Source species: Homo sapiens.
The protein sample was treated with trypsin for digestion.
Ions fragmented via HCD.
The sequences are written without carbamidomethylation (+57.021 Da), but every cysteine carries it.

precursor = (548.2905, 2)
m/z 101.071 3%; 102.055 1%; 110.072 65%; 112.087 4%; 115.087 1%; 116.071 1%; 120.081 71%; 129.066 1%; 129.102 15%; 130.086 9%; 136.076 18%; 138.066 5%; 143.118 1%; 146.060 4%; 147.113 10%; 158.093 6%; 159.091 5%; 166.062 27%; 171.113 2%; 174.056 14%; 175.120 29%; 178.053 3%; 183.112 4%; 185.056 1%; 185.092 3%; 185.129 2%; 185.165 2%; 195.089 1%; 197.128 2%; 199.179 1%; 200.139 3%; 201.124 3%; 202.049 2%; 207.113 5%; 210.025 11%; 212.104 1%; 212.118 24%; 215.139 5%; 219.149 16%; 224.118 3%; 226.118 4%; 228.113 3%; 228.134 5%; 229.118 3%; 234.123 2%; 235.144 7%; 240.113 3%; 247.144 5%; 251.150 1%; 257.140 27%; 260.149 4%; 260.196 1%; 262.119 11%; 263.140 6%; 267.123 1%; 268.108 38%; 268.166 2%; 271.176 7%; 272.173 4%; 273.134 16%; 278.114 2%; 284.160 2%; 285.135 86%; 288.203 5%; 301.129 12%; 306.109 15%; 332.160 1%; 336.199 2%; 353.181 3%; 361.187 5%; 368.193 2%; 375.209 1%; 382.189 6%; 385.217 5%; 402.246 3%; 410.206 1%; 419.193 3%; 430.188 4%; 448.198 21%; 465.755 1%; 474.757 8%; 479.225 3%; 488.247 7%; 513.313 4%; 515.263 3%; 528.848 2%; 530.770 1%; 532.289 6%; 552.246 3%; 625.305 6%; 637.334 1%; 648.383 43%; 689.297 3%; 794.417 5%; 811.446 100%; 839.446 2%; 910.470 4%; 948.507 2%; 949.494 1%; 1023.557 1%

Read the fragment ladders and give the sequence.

Precursor at m/z 548.2905 and 2+, hence neutral mass 1094.566 Da.

y-ion series, C-terminus onward, starting at 19.018 (water plus a proton):
y1 175.120: +156.102 = R
y2 288.203: +113.083 = L/I
y3 402.246: +114.043 = N
y5 648.383: +246.137 = a gap that fits F + V (order open)
y6 811.446: +163.063 = Y
y7 948.507: +137.061 = H
From the last y ion to the intact peptide (MH+): 147.07 = F

Here is the b series, read from the N-terminus and starting from a proton (1.007):
b2 285.135: +284.128 = a gap that fits F + H (order open)
b3 448.198: +163.063 = Y

The steps fix FHY{246.137}NLR, where a mass stands for residues that they leave open. L = Leu or Ile.

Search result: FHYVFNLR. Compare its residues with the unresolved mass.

246.137 Da is VF, whose residues add up to 246.137.
Its calculated mass is 1094.566 Da, and the precursor gives 1094.566.

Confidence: very high
Matched peaks:
mz,ion
110.072,immonium H
112.087,immonium R-NH3
120.081,immonium F
136.076,immonium Y
158.093,y1-NH3
175.120,y1
200.139,internal-NL-CO
219.149,internal-VF-CO
228.134,internal-NL
234.123,internal-FN-CO
235.144,internal-YV-CO
247.144,internal-VF
257.140,a2
262.119,internal-FN
263.140,internal-YV
267.123,b2-H2O
271.176,y2-NH3
273.134,internal-HY-CO
285.135,b2
288.203,y2
301.129,internal-HY
361.187,internal-VFN
385.217,y3-NH3
402.246,y3
410.206,internal-YVF
430.188,b3-H2O
448.198,b3
474.757,y7(2+)
532.289,y4-NH3
648.383,y5
794.417,y6-NH3
811.446,y6
948.507,y7